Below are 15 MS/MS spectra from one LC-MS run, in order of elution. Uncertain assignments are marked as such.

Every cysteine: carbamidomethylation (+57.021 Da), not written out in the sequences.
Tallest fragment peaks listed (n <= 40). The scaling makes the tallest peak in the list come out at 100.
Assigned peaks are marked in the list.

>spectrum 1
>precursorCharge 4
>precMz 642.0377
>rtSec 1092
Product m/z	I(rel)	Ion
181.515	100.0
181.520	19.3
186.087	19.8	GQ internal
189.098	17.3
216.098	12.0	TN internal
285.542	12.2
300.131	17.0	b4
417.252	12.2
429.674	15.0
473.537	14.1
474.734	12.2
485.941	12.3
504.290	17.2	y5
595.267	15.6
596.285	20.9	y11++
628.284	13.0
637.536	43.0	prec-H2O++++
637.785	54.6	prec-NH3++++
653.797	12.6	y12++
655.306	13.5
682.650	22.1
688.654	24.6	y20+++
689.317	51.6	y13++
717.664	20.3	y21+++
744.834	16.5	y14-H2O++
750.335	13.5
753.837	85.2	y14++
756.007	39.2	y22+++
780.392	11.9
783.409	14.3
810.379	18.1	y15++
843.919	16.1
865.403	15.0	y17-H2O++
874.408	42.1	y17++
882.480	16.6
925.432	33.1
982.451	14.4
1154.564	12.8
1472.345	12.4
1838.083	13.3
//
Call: GGGQDSTNTGAIEADAKDEEDGSKGR
Confidence: probable, 90%
Error: -0.2 ppm; Intensity explained: 54%; Bond coverage: 10 of 25

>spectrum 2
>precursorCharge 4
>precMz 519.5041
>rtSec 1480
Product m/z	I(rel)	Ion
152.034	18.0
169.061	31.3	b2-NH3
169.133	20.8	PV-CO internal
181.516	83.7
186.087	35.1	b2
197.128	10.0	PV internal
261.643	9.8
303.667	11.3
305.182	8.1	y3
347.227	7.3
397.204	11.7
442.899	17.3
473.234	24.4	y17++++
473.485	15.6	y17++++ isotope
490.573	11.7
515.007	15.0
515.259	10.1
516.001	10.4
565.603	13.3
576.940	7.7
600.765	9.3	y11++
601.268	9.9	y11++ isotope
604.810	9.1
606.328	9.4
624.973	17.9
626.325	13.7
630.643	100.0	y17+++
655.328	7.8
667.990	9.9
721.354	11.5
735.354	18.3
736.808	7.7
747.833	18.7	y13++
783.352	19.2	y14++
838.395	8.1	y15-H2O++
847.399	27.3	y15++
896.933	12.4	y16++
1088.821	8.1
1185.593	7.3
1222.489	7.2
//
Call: GQPVKAFFDDAARDDHSAK
Confidence: probable, 90%
Error: +0.2 ppm; Intensity explained: 50%; Bond coverage: 7 of 18

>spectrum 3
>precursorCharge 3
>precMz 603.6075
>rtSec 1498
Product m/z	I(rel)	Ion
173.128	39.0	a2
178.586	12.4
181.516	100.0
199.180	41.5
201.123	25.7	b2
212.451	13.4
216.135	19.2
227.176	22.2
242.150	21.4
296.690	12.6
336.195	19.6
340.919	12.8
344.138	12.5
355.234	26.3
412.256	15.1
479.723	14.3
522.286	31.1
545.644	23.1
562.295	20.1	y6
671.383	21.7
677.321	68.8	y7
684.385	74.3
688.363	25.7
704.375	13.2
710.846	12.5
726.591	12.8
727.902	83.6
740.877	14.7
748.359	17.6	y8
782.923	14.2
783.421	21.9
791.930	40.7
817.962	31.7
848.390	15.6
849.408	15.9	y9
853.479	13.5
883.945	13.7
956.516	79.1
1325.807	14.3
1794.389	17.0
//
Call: TVGGGMVDGDATADGGATTR
Confidence: probable, 90%
Error: +0.0 ppm; Intensity explained: 17%; Bond coverage: 5 of 19

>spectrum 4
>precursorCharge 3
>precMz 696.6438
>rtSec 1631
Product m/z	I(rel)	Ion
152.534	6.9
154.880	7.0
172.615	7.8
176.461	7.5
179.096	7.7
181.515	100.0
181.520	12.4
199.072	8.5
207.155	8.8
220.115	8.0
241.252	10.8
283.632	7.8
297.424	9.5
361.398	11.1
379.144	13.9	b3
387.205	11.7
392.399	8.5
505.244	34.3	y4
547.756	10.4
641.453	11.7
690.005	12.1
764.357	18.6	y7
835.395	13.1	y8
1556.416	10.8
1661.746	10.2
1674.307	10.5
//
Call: FACVSATGPTCTASTAPTCK
Confidence: uncertain, 60%
Close rivals: something unlisted, uncertain, 40%

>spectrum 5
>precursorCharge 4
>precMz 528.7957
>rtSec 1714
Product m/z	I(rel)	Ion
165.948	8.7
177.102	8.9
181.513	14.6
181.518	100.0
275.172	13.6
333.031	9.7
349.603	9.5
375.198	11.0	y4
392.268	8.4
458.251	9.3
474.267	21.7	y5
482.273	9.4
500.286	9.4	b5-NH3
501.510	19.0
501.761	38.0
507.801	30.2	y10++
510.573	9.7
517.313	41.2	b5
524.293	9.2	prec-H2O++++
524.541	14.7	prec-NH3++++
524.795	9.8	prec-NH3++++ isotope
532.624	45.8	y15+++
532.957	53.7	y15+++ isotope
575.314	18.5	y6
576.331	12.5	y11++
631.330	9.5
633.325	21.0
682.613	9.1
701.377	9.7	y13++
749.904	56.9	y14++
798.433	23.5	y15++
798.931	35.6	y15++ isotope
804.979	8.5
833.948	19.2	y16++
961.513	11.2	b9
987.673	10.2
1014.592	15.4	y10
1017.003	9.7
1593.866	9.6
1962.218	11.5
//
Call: KLGFAPPSYHPTKLTVGNGK
Confidence: probable, 90%
Error: +0.4 ppm; Intensity explained: 56%; Bond coverage: 9 of 19

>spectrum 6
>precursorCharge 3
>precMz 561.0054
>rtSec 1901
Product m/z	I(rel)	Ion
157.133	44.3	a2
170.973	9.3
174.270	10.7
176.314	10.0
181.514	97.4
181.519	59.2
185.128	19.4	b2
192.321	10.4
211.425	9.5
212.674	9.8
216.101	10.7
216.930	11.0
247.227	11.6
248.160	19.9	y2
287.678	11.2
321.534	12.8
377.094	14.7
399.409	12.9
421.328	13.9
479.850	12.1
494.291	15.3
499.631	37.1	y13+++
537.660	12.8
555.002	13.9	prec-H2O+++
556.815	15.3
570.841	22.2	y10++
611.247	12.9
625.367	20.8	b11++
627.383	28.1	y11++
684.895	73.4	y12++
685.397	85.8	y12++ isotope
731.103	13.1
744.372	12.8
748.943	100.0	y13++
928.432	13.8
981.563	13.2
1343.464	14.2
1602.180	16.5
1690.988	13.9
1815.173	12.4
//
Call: ALKDLPRDQIVLATK
Confidence: probable, 90%
Error: +0.6 ppm; Intensity explained: 49%; Bond coverage: 6 of 14

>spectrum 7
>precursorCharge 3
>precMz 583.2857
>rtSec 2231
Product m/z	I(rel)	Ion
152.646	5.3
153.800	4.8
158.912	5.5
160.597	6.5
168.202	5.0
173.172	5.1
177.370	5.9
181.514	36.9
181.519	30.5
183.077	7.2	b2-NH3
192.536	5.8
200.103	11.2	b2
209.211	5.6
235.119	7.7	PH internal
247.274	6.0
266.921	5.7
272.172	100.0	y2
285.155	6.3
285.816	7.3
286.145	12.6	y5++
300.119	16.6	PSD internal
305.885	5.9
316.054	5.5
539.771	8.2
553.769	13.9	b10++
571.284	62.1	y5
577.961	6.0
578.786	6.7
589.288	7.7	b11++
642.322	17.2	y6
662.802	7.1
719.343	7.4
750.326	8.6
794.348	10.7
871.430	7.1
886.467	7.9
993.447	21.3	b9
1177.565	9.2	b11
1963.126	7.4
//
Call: AQPHM[+15.9949]PLSDLAPSDPR
Confidence: probable, 90%
Error: -0.4 ppm; Intensity explained: 55%; Bond coverage: 5 of 15

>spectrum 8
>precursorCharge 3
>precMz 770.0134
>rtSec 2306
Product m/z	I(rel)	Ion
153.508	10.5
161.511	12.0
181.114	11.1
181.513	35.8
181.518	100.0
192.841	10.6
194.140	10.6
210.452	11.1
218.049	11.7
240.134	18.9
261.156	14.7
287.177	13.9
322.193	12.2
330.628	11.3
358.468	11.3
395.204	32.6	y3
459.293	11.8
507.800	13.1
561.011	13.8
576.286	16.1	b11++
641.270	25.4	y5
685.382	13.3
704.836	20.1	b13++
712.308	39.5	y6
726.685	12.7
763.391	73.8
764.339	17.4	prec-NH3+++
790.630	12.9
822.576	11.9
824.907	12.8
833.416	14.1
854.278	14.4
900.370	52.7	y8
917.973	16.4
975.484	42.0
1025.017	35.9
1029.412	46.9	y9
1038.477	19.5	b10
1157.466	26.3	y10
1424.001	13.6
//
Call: VLHVGCGNSNLQEGMAMDGYR
Confidence: probable, 90%
Error: -0.5 ppm; Intensity explained: 33%; Bond coverage: 7 of 20

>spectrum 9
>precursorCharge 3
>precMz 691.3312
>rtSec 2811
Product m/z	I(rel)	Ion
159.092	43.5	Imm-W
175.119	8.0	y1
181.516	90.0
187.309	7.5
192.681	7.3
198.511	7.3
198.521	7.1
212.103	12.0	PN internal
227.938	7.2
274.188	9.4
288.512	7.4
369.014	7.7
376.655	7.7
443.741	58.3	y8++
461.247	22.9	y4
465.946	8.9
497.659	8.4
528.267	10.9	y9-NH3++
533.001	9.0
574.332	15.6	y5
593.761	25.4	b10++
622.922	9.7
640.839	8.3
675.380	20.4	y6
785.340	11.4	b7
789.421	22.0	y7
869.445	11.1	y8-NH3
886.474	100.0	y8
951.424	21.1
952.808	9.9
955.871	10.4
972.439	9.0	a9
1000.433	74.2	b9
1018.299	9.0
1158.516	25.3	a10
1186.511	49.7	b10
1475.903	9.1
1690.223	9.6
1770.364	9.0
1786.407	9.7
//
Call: [-17.0265]-QLSDDRSSQWPNTLSAQR
Confidence: probable, 90%
Error: -0.1 ppm; Intensity explained: 64%; Bond coverage: 8 of 17

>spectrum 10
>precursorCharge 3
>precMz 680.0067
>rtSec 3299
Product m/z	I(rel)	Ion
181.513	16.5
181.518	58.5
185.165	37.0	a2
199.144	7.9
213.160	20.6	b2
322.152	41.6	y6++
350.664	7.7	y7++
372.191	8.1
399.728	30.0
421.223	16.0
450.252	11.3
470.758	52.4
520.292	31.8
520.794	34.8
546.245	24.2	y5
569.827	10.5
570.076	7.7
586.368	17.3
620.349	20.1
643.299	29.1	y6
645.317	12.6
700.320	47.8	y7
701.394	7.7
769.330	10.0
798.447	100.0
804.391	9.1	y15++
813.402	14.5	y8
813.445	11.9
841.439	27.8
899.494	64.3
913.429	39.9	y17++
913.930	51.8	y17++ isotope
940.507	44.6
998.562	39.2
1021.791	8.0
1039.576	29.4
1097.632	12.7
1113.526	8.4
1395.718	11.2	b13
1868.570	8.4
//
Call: VLSMDQGHLMLLGPPGCGR
Confidence: probable, 90%
Error: +1.2 ppm; Intensity explained: 32%; Bond coverage: 6 of 18
Probably mixed in: YRPPMPVVVVTPDAQLVR (3+, m/z 679.72): 586.368 [y5]; 645.317 [b5]; 701.394 [y6]; 798.447 [y7]; 841.439 [b7]; 899.494 [y8]; 940.507 [b8]; 998.562 [y9]; 1039.576 [b9]; 1097.632 [y10]

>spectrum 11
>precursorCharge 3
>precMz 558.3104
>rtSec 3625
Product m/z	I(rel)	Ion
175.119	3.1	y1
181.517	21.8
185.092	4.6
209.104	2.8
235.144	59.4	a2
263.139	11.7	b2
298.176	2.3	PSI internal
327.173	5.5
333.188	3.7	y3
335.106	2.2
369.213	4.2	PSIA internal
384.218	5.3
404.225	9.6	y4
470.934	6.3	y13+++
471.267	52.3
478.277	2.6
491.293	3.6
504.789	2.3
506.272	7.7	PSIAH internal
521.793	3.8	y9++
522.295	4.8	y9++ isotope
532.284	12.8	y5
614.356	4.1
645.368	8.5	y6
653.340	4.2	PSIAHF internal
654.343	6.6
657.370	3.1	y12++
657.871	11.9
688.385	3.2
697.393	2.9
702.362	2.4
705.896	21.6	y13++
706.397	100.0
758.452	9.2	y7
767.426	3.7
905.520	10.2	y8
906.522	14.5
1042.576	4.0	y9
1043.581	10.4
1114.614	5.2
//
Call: YVPSIAHFILQASAR
Confidence: secure, 99%
Error: -0.2 ppm; Intensity explained: 42%; Bond coverage: 10 of 14

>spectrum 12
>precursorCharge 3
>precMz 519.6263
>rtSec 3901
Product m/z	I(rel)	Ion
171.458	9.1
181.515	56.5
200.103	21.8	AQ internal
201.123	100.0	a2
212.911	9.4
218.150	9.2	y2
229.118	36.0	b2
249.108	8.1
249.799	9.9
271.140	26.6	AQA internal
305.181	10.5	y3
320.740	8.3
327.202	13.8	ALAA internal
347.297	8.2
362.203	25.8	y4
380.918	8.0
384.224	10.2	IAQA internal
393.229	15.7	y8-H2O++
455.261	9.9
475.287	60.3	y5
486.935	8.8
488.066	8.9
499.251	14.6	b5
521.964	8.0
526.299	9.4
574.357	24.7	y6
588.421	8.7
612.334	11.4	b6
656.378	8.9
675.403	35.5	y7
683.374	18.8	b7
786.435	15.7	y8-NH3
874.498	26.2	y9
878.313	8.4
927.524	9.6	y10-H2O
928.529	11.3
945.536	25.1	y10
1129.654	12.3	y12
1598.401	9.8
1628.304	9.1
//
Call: DIAQALAAQTVLGSAK
Confidence: secure, 99%
Error: +0.1 ppm; Intensity explained: 71%; Bond coverage: 11 of 15

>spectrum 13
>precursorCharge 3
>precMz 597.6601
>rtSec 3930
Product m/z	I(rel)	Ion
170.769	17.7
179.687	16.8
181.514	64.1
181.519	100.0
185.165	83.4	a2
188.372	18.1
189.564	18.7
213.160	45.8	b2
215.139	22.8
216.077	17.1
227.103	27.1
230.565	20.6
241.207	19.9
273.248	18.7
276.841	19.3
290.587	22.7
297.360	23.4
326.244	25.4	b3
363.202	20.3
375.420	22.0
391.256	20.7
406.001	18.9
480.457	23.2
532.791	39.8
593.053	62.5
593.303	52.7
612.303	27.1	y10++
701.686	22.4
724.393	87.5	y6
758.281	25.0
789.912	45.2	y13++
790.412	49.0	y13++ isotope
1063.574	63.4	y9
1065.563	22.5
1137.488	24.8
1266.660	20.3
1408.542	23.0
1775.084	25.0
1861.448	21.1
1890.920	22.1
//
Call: VLLELCPELPLHMAR
Confidence: probable, 90%
Error: +0.1 ppm; Intensity explained: 32%; Bond coverage: 5 of 14

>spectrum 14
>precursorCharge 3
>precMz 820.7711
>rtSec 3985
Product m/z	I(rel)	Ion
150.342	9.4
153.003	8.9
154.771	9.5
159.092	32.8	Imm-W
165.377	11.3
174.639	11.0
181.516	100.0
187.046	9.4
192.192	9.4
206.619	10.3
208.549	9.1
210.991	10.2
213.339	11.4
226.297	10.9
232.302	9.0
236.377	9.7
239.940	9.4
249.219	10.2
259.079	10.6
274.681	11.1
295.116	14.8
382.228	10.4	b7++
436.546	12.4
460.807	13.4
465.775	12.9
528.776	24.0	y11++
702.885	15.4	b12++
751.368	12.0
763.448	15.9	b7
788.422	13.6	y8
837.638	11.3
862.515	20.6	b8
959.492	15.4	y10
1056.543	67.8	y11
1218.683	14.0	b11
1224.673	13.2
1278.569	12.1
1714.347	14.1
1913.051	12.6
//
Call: SHAILQLVVEQWPNGGADGTVIR
Confidence: probable, 90%
Error: -0.3 ppm; Intensity explained: 36%; Bond coverage: 6 of 22

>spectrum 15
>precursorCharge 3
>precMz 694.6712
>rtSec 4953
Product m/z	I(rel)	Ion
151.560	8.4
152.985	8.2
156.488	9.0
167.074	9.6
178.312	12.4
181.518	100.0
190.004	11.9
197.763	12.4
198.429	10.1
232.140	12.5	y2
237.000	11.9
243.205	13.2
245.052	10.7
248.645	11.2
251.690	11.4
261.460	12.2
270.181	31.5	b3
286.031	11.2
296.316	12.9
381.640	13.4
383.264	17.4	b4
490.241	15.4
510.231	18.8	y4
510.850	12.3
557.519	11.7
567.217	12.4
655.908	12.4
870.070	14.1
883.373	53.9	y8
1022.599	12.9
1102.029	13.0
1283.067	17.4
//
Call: GLVLMSGDLEALGNAMYDGR
Confidence: probable, 90%
Error: -0.2 ppm; Intensity explained: 25%; Bond coverage: 5 of 19

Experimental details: This one is from Chlamydomonas reinhardtii. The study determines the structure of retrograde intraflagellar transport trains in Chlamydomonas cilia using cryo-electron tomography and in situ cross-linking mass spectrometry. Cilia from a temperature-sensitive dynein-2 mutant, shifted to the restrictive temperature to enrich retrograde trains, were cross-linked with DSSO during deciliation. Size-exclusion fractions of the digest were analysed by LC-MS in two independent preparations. Recorded for this sample: strain: CC-4422 (dhc1b-3, mt+); genotype: dhc1b-3 temperature-sensitive dynein-2 heavy chain mutant; material: cilia; treatment: 34 °C for 10 hours, in situ DSSO cross-linking; medium: Tris-acetate-phosphate (TAP); extract: DSSO cross-linked peptides, size exclusion chromatography fraction; fraction: SEC C4. Cleavage enzyme: trypsin. The mass spectrometer used for acquisition was Orbitrap Eclipse.